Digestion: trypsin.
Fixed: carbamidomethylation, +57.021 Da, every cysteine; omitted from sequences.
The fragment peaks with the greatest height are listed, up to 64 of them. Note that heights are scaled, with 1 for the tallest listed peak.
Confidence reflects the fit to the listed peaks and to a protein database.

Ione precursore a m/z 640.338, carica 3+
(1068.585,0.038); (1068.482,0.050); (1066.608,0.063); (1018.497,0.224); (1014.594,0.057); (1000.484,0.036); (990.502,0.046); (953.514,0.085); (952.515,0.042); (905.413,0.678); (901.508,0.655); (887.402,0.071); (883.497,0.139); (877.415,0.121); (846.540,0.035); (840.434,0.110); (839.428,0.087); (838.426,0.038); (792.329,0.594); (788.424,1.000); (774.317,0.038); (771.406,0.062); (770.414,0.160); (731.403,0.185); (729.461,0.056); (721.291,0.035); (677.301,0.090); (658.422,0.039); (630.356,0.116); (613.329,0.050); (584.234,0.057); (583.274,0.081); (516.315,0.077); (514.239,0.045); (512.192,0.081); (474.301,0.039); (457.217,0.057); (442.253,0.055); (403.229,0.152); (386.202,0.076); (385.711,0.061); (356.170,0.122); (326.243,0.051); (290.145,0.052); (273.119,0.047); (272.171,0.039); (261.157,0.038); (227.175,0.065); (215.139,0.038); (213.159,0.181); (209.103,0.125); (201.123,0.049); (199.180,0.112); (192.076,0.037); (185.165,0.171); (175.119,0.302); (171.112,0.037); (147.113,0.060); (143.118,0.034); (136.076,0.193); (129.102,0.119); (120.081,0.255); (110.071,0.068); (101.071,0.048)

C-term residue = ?
Arginine, symbol R.

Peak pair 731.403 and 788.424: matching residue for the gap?
The peaks are 57.021 apart, matching glycine (G) with residue mass 57.021.

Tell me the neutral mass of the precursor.
Evaluating 3 × (m/z − 1.00728) gives 1917.992 Da.

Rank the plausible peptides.
AHFTGYDLILGTNLIDR (very strong, 99%)

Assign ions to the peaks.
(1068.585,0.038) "?"; (1068.482,0.050) "?"; (1066.608,0.063) "?"; (1018.497,0.224) "b9"; (1014.594,0.057) "y9"; (1000.484,0.036) "b9-H2O"; (990.502,0.046) "a9"; (953.514,0.085) "?"; (952.515,0.042) "?"; (905.413,0.678) "b8"; (901.508,0.655) "y8"; (887.402,0.071) "b8-H2O"; (883.497,0.139) "y8-H2O"; (877.415,0.121) "a8"; (846.540,0.035) "?"; (840.434,0.110) "?"; (839.428,0.087) "?"; (838.426,0.038) "?"; (792.329,0.594) "b7"; (788.424,1.000) "y7"; (774.317,0.038) "b7-H2O"; (771.406,0.062) "?"; (770.414,0.160) "y7-H2O"; (731.403,0.185) "y6"; (729.461,0.056) "?"; (721.291,0.035) "?"; (677.301,0.090) "b6"; (658.422,0.039) "?"; (630.356,0.116) "y5"; (613.329,0.050) "y5-NH3"; (584.234,0.057) "?"; (583.274,0.081) "?"; (516.315,0.077) "y4"; (514.239,0.045) "b5"; (512.192,0.081) "?"; (474.301,0.039) "?"; (457.217,0.057) "b4"; (442.253,0.055) "y8-H2O^2"; (403.229,0.152) "y3"; (386.202,0.076) "y3-NH3"; (385.711,0.061) "y7-H2O^2"; (356.170,0.122) "b3"; (326.243,0.051) "?"; (290.145,0.052) "y2"; (273.119,0.047) "y2-NH3"; (272.171,0.039) "?"; (261.157,0.038) "?"; (227.175,0.065) "int. LI"; (215.139,0.038) "?"; (213.159,0.181) "?"; (209.103,0.125) "b2"; (201.123,0.049) "?"; (199.180,0.112) "int. LI-CO"; (192.076,0.037) "?"; (185.165,0.171) "?"; (175.119,0.302) "y1"; (171.112,0.037) "int. LG"; (147.113,0.060) "?"; (143.118,0.034) "int. LG-CO"; (136.076,0.193) "imm. Y"; (129.102,0.119) "?"; (120.081,0.255) "imm. F"; (110.071,0.068) "imm. H"; (101.071,0.048) "?"

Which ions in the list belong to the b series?
b2, b3, b4, b5, b6, b7, b8 and b9.